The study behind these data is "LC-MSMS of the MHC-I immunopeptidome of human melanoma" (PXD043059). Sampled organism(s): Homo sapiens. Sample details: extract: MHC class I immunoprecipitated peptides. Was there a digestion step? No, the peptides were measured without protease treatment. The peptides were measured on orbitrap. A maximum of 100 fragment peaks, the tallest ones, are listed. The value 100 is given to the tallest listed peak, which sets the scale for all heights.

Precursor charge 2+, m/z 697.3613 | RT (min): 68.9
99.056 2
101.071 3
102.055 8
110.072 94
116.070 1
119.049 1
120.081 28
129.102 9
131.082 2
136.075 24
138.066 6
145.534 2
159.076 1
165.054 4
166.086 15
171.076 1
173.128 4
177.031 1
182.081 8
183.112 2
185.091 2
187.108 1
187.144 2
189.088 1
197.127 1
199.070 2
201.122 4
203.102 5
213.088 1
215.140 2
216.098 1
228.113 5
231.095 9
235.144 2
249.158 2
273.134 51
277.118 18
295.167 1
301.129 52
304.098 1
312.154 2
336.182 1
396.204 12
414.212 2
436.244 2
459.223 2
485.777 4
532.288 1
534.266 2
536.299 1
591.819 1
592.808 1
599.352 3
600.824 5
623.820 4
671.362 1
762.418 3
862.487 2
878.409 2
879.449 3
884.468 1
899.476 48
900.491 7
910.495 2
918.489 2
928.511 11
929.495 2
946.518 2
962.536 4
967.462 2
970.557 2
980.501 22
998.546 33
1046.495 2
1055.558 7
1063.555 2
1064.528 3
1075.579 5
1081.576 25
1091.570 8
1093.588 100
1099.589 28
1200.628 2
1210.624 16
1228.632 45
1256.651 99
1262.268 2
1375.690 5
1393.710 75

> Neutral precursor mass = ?
That works out to 1392.708 Da: (m/z − 1.00728) × 2.

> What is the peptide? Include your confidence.
HYLTRVEVTEF (0.99)

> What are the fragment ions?
y9 1093.588
y10 1256.651
Imm-H 110.072
p 1393.710
b2 301.129
a2 273.134
b7 899.476
b10 1228.632
b8 998.546
Imm-F 120.081
b9 1099.589
b9-H2O 1081.576
Imm-Y 136.075
y8 980.501
y2-H2O 277.118
b10-H2O 1210.624
y1 166.086
b3-H2O 396.204
Imm-E 102.055
y9-H2O 1075.579
VT-CO internal 173.128
VT internal 201.122
y7 879.449
LT-CO internal 187.144
VT-H2O internal 183.112
LT internal 215.140
a10 1200.628
b3 414.212
b5 671.362
LT-H2O internal 197.127
b5^2 336.182